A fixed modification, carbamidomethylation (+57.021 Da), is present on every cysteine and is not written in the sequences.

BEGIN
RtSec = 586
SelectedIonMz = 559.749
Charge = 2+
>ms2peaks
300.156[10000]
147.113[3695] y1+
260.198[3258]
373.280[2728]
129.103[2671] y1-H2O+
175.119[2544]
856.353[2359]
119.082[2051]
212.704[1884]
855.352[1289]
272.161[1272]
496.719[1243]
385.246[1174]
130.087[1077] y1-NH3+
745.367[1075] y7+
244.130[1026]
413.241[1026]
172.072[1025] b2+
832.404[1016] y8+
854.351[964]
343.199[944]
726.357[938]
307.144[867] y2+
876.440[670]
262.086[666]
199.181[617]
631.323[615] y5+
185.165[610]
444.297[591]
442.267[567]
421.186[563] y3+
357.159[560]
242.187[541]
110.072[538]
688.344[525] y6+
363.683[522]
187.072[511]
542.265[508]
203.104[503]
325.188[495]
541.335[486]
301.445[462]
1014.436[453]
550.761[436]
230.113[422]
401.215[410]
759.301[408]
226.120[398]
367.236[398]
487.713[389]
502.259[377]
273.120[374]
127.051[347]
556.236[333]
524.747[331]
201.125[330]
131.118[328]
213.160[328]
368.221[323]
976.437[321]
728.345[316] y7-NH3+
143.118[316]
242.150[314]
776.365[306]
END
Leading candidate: NGDSGGPLNCK 0.99
Calculated mass: 1117.4822 Da
Intensity explained: 21%
Protein's organism: Danio rerio
Peptide ends: one end was not made by the enzyme
Stretches of unproven order: N1-G2, P7-L8

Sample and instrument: The biological source of the sample is Danio rerio. Proteins were cut into peptides with trypsin. Recorded with HCD fragmentation (instrument: Q Exactive HF).